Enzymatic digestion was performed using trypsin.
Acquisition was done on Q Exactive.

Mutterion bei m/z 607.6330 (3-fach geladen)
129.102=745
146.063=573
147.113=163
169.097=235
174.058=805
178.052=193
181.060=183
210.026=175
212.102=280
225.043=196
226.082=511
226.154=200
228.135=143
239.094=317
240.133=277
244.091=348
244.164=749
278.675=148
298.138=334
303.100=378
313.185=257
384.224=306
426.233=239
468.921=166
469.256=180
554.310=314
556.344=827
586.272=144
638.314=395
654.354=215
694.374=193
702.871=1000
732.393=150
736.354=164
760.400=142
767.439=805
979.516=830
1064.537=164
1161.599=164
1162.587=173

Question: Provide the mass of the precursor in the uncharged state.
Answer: It is 1819.877 Da, since (m/z − 1.00728) × 3 gives that value.

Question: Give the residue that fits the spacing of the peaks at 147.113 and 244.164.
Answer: Gap 97.051: proline (P), residue mass 97.053.

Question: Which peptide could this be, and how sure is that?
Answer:
1. (ac)-MENPAEKPDPNPSKPK: high, 99%

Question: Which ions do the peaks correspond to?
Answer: 129.102 = y_1-H2O, 146.063 = a_1, 147.113 = y_1, 169.097 = int PA, 174.058 = b_1, 212.102 = int NP, 226.082 = int EN-H2O, 226.154 = y_2-H2O, 244.091 = int EN, 244.164 = y_2, 278.675 = y_5++, 298.138 = int PAE, 303.100 = b_2, 313.185 = int PSK, 384.224 = y_7++, 426.233 = int PAEK, 468.921 = y_13+++, 469.256 = y_13+++ iso1, 554.310 = y_10++, 556.344 = y_5, 638.314 = int PAEKPD, 654.354 = y_12++, 702.871 = y_13++, 767.439 = y_7, 979.516 = y_9